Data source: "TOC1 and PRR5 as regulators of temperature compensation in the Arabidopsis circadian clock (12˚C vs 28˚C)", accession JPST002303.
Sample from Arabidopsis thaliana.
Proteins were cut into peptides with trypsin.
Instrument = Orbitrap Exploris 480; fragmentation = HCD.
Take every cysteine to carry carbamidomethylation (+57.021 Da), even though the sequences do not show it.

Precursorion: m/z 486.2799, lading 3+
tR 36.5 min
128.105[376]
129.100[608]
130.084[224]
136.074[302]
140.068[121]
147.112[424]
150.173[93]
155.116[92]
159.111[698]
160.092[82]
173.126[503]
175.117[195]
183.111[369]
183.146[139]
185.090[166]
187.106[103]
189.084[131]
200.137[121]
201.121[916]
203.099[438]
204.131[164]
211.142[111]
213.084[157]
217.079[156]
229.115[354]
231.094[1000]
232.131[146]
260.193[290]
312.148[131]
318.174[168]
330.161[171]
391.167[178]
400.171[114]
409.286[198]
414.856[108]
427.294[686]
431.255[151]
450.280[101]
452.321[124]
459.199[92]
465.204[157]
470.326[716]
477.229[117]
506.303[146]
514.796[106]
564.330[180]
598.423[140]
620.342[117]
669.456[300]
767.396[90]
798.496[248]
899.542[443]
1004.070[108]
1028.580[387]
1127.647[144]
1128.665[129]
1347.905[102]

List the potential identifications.
VTEVETEAKPLLK
Confidence in the match: almost certain, 99%

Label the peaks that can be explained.
internal TE 231.094 | b2 201.121 | y4 470.326 | y1-H2O 129.100 | a2 173.126 | y8 899.542 | internal TE-CO 203.099 | y1 147.112 | y9 1028.580 | b2-H2O 183.111 | internal EV 229.115 | y6 669.456 | y2 260.193 | y7 798.496 | y1-NH3 130.084 | y10^2 564.330 | b3 330.161 | internal TE-H2O 213.084 | y10 1127.647 | y5 598.423 | internal PL-CO 183.146 | b3-H2O 312.148 | internal AK 200.137 | y11-NH3^2 620.342 | internal PL 211.142 | y9^2 514.796 | y8^2 450.280 | internal TEVE 459.199

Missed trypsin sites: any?
The peptide contains none.

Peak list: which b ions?
b2 and b3.

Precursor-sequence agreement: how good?
Theoretical m/z 486.2801; mass error -0.4 ppm.

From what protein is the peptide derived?
Protein TIME FOR COFFEE (TIC, Q94KE2), residues 520 to 532 (other genes whose proteins hold it: 4).